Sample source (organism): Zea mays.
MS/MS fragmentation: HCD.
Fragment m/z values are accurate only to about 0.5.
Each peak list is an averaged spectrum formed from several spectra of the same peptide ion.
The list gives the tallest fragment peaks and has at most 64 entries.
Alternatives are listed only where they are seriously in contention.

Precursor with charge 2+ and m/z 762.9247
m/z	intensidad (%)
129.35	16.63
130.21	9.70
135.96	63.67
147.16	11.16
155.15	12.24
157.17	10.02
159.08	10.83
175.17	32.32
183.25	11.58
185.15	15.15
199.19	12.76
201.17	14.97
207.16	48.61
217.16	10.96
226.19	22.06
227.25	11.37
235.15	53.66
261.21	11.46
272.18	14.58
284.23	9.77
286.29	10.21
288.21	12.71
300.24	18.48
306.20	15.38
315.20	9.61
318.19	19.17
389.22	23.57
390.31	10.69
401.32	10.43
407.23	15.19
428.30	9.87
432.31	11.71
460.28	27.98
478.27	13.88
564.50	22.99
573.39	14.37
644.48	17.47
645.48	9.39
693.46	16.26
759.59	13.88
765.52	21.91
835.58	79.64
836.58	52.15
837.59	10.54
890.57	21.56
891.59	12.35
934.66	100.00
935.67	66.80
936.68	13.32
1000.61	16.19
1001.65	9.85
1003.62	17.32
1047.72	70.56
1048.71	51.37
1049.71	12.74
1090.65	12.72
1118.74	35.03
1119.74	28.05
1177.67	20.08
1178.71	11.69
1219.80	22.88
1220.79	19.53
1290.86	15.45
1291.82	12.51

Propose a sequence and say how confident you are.
AYATAIVAAEYILR
Assignment confidence: confident
Next best: none found

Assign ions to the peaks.
y1-18 = 157.17 | y1 = 175.17 | a2 = 207.16 | b2-18 = 217.16 | b2 = 235.15 | b3-18 or y2 = 288.21 | b3 = 306.20 | b4-18 = 389.22 | y3 = 401.32 | b4 = 407.23 | b5-18 = 460.28 | b5 = 478.27 | y4 = 564.50 | b6-18 = 573.39 | y5 = 693.46 | y7 = 835.58 | y7 M+1 = 836.58 | y8 = 934.66 | y8 M+1 = 935.67 | y9 = 1047.72 | y9 M+1 = 1048.71 | y10 = 1118.74 | y10 M+1 = 1119.74 | y11 = 1219.80 | y11 M+1 = 1220.79 | y12 = 1290.86 | y12 M+1 = 1291.82

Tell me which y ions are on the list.
y1, y3, y4, y5, y7, y8, y9, y10, y11 and y12.

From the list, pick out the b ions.
b2, b3, b4 and b5.